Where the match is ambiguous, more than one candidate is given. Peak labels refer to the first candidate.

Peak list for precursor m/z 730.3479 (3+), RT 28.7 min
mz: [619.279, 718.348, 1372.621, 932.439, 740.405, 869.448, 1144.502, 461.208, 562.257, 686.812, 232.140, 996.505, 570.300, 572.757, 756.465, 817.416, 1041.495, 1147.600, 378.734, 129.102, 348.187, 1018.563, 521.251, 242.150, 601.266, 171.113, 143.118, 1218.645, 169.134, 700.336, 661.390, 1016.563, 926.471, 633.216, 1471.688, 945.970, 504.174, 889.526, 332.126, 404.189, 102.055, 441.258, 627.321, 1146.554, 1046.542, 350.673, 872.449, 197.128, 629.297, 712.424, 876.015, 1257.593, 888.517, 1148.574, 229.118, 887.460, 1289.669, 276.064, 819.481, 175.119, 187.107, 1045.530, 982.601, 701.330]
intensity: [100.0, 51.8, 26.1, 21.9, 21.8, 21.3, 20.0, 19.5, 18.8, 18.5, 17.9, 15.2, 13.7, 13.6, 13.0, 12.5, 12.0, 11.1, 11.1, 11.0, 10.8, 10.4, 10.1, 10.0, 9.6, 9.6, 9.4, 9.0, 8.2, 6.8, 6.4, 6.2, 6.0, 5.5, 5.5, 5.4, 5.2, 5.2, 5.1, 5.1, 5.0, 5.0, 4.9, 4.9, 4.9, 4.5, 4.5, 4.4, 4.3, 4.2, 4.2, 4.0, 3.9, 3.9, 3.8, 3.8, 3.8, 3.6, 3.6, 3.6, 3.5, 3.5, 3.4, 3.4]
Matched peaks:
175.119 y1
232.140 y2
404.189 y4
461.208 y5
562.257 y6
619.279 y7
718.348 y8
817.416 y9
932.439 y10
1045.530 y11
441.258 b4
570.300 b5
627.321 b6
740.405 b7
869.448 b8
926.471 b9
1041.495 b10
521.251 b10++
1144.502 b11
572.757 b11++
1257.593 b12
629.297 b12++
1372.621 b13
686.812 b13++
1471.688 b14
601.266 y7-H2O
700.336 y8-H2O
350.673 y8-H2O++
143.118 int(GL-CO)
171.113 int(GL)
229.118 int(VE)
276.064 int(GDC)
332.126 int(DCI)
102.055 immonium E
Match: ANRVEGLEGDCIDVVGTGGDGR
P(correct): 0.99
Modifications: none | Molecular formula: C87H145N29O35S | Monoisotopic mass: 2188.0179 Da | Mass error: +1.8 ppm | Matched intensity: 71% | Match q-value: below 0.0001 | Protein's organism: Akkermansia muciniphila | Order not shown by the fragments: A1-V4, G19-D20

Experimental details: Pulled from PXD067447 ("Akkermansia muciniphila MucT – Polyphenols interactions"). Sample species: Akkermansia muciniphila ATCC BAA-835. Conditions of this sample: strain: MucT (ATCC BAA-835); material: cells; medium: basal medium; treatment: vehicle control; time: 12 h. The protease here was trypsin. Which instrument and fragmentation? Orbitrap Exploris 480 and HCD.